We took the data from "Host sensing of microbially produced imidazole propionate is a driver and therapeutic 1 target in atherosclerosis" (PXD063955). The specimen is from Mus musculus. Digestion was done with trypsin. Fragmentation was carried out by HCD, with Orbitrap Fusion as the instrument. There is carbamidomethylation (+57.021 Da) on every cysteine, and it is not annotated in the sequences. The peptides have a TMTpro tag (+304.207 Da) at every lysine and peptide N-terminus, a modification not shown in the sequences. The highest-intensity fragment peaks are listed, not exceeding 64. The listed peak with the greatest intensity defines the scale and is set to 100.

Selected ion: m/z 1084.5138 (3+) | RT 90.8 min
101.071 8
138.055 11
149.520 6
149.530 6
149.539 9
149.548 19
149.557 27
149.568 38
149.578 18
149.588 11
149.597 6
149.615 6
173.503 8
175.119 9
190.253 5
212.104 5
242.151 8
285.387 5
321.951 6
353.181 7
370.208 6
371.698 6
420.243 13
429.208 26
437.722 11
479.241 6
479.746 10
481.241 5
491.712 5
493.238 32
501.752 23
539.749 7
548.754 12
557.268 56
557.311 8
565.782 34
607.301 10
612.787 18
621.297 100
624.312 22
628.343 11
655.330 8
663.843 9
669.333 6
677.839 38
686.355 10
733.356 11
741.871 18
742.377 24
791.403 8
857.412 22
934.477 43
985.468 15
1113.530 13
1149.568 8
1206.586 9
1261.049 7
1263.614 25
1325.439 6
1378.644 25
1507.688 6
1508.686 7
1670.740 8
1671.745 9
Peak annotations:
m/z 175.119: y1 +R
m/z 624.312: y5
m/z 934.477: y8 +PNV
m/z 1149.568: y10 +SQ
m/z 1206.586: y11 +G
m/z 1263.614: y12 +G
m/z 1378.644: y13 +N(+0.98)
m/z 1507.688: y14 +E
m/z 1670.740: y15 +Y
m/z 420.243: b1 +D
m/z 628.343: b3 +HA
m/z 742.377: b4 +N
m/z 371.698: b4++
m/z 857.412: b5 +D
m/z 429.208: b5++
m/z 985.468: b6 +Q
m/z 493.238: b6++
m/z 1113.530: b7 +Q
m/z 557.268: b7++
m/z 621.297: b8++ +Q
m/z 677.839: b9++ +I
m/z 741.871: b10++ +Q
m/z 791.403: b11++ +V
m/z 548.754: b7-NH3++
m/z 612.787: b8-NH3++
m/z 669.333: b9-NH3++
m/z 733.356: b10-NH3++
m/z 212.104: int(PN)
m/z 242.151: int(QI)
m/z 370.208: int(QQI)
m/z 101.071: immonium Q
m/z 1508.686: y14 13C
m/z 1671.745: y15 13C
Plausible peptides:
1) DHANDQQQIQVYEN(+0.98)GGSQPNVSSQFR: 0.99
Formula: C130[13C]7H208N40[15N]2O50
Mass error: -0.1 ppm
Intensity explained: 64%
Bonds covered: 18 of 25
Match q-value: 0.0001
Source protein: Testis-expressed protein 10 (Tex10, Q3URQ0)
Protein positions: 271-296
Taxon: Mus musculus